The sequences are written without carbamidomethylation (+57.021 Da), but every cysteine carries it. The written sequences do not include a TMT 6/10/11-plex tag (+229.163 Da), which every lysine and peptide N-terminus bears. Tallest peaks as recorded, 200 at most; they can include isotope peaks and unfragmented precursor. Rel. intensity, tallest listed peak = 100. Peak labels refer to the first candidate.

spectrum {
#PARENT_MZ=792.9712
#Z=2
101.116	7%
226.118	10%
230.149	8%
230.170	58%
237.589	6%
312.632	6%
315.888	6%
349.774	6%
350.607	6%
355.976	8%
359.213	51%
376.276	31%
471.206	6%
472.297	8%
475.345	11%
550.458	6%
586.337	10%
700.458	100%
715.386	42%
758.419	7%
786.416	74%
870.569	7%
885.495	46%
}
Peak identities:
376.28,y1
475.35,y2
700.46,y4
870.57,y6
359.21,b1
472.30,b2
586.34,b3
715.39,b4
786.42,b5
885.50,b6
226.12,internal PQ
230.17,intact tag
Sequence: EINEAVPQVK - 0.99
Chemical formula: C65[13C]8H123N15[15N]2O21
Calculated monoisotopic mass: 1583.9289 Da
Precursor mass error: -0.6 ppm
Taxon: Homo sapiens
Cleavage: one end was not made by the enzyme
Stretches of unproven order: P7-Q8

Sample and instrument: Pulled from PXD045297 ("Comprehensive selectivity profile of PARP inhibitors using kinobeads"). Sampled organism(s): Homo sapiens. Conditions of this sample: material: lysate mix of HEK293, K-562, HepG2 cells and placenta; method: kinobeads pull-down, TMT labelled. Digestion was done with trypsin.